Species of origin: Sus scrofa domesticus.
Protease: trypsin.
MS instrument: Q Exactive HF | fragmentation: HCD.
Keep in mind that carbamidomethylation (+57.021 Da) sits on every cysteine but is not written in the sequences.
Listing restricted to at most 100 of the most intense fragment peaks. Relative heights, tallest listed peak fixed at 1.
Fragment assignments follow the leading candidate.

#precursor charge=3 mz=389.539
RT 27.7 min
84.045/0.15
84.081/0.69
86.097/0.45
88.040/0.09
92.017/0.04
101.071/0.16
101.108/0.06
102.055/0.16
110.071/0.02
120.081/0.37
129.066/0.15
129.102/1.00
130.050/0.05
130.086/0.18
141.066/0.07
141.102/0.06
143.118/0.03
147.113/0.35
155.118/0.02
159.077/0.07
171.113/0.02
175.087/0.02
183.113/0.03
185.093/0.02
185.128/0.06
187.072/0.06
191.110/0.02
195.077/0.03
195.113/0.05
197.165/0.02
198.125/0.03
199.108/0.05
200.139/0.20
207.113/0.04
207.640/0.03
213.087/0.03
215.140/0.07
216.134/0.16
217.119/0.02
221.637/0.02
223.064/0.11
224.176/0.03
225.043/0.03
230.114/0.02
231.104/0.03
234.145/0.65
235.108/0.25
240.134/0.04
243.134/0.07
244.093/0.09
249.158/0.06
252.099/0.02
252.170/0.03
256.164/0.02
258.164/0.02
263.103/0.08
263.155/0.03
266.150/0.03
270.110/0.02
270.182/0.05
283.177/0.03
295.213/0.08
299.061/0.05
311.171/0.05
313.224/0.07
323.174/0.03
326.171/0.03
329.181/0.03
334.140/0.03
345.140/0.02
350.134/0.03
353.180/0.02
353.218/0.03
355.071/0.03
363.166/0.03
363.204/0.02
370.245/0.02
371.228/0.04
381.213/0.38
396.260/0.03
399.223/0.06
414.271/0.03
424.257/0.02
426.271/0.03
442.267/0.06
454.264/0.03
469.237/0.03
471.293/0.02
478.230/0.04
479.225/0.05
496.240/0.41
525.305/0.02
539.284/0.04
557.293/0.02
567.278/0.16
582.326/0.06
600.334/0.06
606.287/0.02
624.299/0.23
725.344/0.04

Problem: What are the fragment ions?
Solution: 147.11 y1 +K, 234.15 y2 +S, 381.21 y3 +F, 191.11 y3++, 496.24 y4 +D, 567.28 y5 +A, 624.30 y6 +G, 725.34 y7 +T, 200.14 b2 +AK, 313.22 b3 +I, 442.27 b4 +E, 221.64 b4++, 600.33 b6 +TG, 129.10 y1-H2O, 130.09 y1-NH3, 216.13 y2-H2O, 217.12 y2-NH3, 363.20 y3-H2O, 478.23 y4-H2O, 606.29 y6-H2O, 539.28 y10-H2O++, 183.11 b2-NH3, 295.21 b3-H2O, 424.26 b4-H2O, 525.31 b5-H2O, 263.16 b5-H2O++, 582.33 b6-H2O, 414.27 a4, 101.07 int. GA-CO, 129.07 int. GA, 141.07 int. TG-H2O, 159.08 int. TG, 187.07 int. AD, 207.11 int. FS-CO, 215.14 int. IE-CO, 230.11 int. TGA, 235.11 int. FS, 243.13 int. IE, 244.09 int. GAD, 263.10 int. DF, 334.14 int. ADF, 345.14 int. TGAD, 350.13 int. DFS, 353.22 int. KIE-H2O, 371.23 int. KIE, 84.05 imm(E-H2O), 84.08 imm(K-NH3), 86.10 imm(L/I), 88.04 imm(D), 101.11 imm(K), 102.06 imm(E), 120.08 imm(F)

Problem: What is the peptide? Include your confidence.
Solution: AKIETGADFSK
Confidence in the match: 99%

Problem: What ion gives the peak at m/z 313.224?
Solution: m/z 313.224 is b3: the first 3 residues (AKI), charge 1+.

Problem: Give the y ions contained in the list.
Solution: y1, y2, y3, y4, y5, y6 and y7.

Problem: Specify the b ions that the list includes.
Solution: b2, b3, b4 and b6.